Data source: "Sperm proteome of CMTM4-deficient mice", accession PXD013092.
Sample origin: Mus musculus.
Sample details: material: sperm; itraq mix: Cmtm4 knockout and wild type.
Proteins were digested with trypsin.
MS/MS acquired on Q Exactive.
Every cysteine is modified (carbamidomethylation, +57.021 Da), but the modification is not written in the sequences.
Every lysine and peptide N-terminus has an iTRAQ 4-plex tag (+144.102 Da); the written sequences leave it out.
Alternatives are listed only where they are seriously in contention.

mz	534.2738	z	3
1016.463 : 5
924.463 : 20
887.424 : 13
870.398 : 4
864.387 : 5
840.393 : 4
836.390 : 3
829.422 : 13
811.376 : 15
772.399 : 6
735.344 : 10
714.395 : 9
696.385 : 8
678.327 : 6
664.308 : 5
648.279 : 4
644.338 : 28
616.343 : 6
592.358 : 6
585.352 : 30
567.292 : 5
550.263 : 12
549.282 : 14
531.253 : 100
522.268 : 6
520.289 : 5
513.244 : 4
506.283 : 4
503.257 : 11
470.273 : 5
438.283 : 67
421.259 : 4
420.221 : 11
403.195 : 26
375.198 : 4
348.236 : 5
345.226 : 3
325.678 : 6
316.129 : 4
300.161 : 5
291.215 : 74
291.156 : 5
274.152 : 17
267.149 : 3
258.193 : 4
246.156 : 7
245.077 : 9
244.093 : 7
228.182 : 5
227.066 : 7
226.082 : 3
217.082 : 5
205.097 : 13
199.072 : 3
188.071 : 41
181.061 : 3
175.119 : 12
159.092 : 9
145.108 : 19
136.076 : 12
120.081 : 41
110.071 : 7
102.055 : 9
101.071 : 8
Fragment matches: 291.215 (y1+ +K); 438.283 (y2+ +F); 585.352 (y3+ +F); 714.395 (y4+ +E); 829.422 (y5+ +D); 274.152 (b1+ +E); 403.195 (b2+ +E); 531.253 (b3+ +Q); 644.338 (b4+ +I); 772.399 (b5+ +Q); 887.424 (b6+ +D); 1016.463 (b7+ +E); 421.259 (y2-NH3+); 696.385 (y4-H2O+); 513.244 (b3-H2O+); 870.398 (b6-NH3+); 246.156 (a1+); 375.198 (a2+); 503.257 (a3+); 616.343 (a4+); 217.082 (int. DE-CO); 227.066 (int. DE-H2O); 244.093 (int. QD); 245.077 (int. DE); 101.071 (imm(Q)); 102.055 (imm(E)); 120.081 (imm(F)); 145.108 (whole tag)
Best candidate: EEQIQDEFFK (confidence 0.99)
Monoisotopic mass: 1599.8024 Da; Intensity explained: 66%; Bond coverage: 9 of 9; Source protein: Damage-control phosphatase ARMT1 (Armt1, A6H630); Location: 173-182; Measured neutral mass: 1599.800 Da; Order taken from the database: none